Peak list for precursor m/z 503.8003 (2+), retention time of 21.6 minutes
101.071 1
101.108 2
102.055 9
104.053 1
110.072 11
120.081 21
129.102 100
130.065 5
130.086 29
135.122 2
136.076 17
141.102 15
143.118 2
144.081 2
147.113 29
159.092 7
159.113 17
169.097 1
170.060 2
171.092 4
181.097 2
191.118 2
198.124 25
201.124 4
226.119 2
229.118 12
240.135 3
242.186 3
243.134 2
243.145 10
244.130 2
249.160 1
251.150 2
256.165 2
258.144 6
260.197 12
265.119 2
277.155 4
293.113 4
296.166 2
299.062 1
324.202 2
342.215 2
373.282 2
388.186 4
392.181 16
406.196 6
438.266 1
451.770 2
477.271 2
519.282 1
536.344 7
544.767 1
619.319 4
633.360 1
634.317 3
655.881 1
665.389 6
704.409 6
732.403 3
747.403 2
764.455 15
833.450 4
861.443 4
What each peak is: 147.11 -> y1; 260.20 -> y2; 373.28 -> y3; 536.34 -> y4; 665.39 -> y5; 764.46 -> y6; 243.15 -> b2; 342.22 -> b3; 634.32 -> b5; 747.40 -> b6; 129.10 -> y1-H2O; 130.09 -> y1-NH3; 242.19 -> y2-H2O; 438.27 -> y7-NH3++; 226.12 -> b2-NH3; 324.20 -> b3-H2O; 388.19 -> internal EYL-H2O; 392.18 -> internal VEY; 406.20 -> internal EYL; 519.28 -> internal EYLL; 101.11 -> imm(K); 102.06 -> imm(E); 136.08 -> imm(Y)
Likeliest peptide: [Carbamidomethyl]-GKVEYLLK (about even) or GK[Carbamidomethyl]VEYLLK (less likely)
Precursor neutral mass: 1005.586 Da

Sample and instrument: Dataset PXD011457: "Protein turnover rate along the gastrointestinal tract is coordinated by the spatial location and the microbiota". The sample is from Mus musculus. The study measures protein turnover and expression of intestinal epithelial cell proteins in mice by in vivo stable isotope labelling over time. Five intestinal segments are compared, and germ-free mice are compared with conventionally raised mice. Conditions of this sample: fraction: SAX fraction pH 3. Peptides were produced with trypsin as the protease. Peptides were fragmented with HCD.